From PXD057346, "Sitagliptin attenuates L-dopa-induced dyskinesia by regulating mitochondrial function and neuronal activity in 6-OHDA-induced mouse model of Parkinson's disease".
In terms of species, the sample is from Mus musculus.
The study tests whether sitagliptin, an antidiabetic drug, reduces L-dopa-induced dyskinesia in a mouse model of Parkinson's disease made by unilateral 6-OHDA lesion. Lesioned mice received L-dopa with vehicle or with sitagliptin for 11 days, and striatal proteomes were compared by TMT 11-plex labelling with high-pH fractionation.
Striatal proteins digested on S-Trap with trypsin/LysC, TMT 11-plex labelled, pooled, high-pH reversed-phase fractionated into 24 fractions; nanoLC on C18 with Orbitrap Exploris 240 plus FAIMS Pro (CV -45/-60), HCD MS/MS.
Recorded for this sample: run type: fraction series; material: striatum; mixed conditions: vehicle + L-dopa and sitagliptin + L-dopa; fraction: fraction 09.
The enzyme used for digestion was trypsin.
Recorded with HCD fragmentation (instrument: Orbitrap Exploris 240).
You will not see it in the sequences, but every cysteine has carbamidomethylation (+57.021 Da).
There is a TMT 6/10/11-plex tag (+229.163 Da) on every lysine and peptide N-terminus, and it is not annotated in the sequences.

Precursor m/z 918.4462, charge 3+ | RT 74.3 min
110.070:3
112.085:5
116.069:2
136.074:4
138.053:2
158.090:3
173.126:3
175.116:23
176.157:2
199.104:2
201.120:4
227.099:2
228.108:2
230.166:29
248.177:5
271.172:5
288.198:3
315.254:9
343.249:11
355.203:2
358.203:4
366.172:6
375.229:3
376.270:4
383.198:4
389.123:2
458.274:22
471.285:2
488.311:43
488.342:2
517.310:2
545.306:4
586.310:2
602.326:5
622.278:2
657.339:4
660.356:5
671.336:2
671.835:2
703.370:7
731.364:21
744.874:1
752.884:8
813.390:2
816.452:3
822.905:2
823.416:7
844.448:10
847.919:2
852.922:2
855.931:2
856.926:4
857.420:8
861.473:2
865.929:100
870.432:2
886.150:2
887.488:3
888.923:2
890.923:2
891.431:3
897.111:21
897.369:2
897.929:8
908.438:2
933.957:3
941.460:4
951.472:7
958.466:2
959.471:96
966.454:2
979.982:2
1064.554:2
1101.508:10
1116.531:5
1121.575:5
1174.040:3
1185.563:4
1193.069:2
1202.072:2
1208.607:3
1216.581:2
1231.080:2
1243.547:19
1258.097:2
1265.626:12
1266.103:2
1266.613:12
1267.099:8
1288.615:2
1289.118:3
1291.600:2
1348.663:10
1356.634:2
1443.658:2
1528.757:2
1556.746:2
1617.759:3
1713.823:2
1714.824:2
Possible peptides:
- IDSGELDPERM(+15.99)GSGIQYGDISLR: firm
Modifications: oxidation on M11; Molecular formula: C113[13C]4H190N31[15N]O42S; Error: -13.5 ppm; Share of listed intensity explained: 74%; Cleavages seen: 20 of 22; Protein match: Ras-related protein Rab-4B (Rab4b, Q91ZR1); Residues: 173-195; Species: Mus musculus; Observed mass: 2752.317 Da; Order not shown by the fragments: P8-E9, G18-D19
Ions assigned: 175.12: y1 | 288.20: y2 | 375.23: y3 | 488.31: y4 | 660.36: y6 | 823.42: y7 | 951.47: y8 | 1064.55: y9 | 1121.58: y10 | 1208.61: y11 | 1265.63: y12 | 897.93: y16^2 | 343.25: b1 | 458.27: b2 | 545.31: b3 | 602.33: b4 | 731.36: b5 | 844.45: b6 | 959.47: b7 | 1185.56: b9 | 671.34: b10^2 | 158.09: y1-17 | 271.17: y2-17 | 358.20: y3-17 | 471.29: y4-17 | 586.31: y5-17 | 1348.66: y13-64 | 865.93: y16-64^2 | 888.92: y16-18^2 | 941.46: b7-18 | 315.25: a1 | 517.31: a3 | 703.37: a5 | 816.45: a6 | 897.11: prec-64^3 | 173.13: IS-28 internal | 199.10: PE-28 internal | 201.12: IS internal | 227.10: PE internal | 383.20: PER internal | 389.12: DSGE internal | 112.09: imm R-17 | 136.07: imm Y | 230.17: intact tag | 671.84: b10^2 isotope